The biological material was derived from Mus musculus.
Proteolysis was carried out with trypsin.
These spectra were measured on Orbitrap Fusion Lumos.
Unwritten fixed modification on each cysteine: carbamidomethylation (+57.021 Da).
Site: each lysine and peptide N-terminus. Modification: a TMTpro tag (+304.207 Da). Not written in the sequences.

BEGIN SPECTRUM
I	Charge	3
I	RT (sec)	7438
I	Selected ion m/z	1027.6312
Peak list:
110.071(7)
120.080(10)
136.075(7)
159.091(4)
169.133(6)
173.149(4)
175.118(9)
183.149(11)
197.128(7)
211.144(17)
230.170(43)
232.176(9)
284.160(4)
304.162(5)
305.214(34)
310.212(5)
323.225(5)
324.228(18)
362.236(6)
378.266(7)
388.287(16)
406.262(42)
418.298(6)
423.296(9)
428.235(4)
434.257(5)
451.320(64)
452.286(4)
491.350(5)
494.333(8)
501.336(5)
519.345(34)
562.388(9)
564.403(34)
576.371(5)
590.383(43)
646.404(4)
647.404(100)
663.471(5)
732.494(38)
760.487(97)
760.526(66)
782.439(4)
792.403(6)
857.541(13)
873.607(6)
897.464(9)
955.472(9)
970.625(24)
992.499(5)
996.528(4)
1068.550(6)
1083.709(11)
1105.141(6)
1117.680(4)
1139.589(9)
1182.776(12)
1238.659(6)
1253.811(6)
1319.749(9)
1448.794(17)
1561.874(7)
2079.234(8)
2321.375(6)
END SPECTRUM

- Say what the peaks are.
  451.320 y1
564.403 y2
663.471 y3
760.526 y4
873.607 y5
1117.680 y7
406.262 b1
519.345 b2
590.383 b3
647.404 b4
760.487 b5
857.541 b6
970.625 b7
1083.709 b8
1182.776 b9
1253.811 b10
2079.234 b14
2321.375 b16
501.336 b2-H2O
378.266 a1
491.350 a2
562.388 a3
732.494 a5
169.133 internal PV-CO
183.149 internal LP-CO
197.128 internal PV
211.144 internal LP
310.212 internal IPV
324.228 internal LPL
423.296 internal PLLV
494.333 internal PLLVA
782.439 internal AYKD
792.403 internal KDDE
136.075 imm Y
305.214 whole tag

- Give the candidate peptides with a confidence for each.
  1. TLAGLPLLVAYKDDEIPVLK (secure, 99%)

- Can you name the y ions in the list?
  y1, y2, y3, y4, y5 and y7.

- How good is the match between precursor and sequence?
  Taking 1027.6312 as the calculated m/z, the error equals 0.0 ppm.

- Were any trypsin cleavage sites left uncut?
  1 in total, after K12.